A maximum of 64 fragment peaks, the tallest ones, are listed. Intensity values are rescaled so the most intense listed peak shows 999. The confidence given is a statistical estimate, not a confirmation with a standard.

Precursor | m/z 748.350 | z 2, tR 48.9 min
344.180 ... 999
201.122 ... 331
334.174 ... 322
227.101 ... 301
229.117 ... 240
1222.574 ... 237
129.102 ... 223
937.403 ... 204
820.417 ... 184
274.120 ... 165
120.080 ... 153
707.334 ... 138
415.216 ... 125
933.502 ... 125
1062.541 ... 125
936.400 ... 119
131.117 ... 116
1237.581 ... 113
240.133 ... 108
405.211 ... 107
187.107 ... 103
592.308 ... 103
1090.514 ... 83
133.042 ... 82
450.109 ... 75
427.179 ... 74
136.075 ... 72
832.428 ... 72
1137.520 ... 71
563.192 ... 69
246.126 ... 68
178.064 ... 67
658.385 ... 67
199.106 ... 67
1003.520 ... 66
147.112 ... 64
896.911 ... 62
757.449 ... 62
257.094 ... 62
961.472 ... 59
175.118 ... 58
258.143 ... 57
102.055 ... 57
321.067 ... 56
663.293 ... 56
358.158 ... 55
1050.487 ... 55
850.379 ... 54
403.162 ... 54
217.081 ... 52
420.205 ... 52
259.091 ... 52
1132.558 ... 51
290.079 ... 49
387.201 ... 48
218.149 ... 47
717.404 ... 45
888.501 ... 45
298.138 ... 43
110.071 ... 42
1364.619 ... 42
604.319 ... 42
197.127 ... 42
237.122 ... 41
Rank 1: IC(+57.02)C(+57.02)ELLDTC(+57.02)LAK
Chance of being right: 99%
Calculated monoisotopic mass: 1494.6881 Da
Intensity explained: 30%
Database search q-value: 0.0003
From protein: Protein phosphatase 1B-like (LOC116297018, A0A6P8HZY8)
Protein positions: 270-281
Ions assigned: 102.055 -> imm(E) | 129.102 -> y(1)-H2O | 133.042 -> imm(C(cam)) | 147.112 -> y(1) | 201.122 -> y(2)-NH3 | 218.149 -> y(2) | 246.126 -> a(2) | 274.120 -> b(2) | 403.162 -> internal-C(+57.02)EL | 450.109 -> internal-C(+57.02)C(+57.02)E | 563.192 -> b(4) | 592.308 -> y(5) | 707.334 -> y(6) | 820.417 -> y(7) | 933.502 -> y(8) | 1062.541 -> y(9) | 1222.574 -> y(10)

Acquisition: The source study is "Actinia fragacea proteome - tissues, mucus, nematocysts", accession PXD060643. Sample: Actinia fragacea. Digest: trypsin. The data come from Q Exactive HF.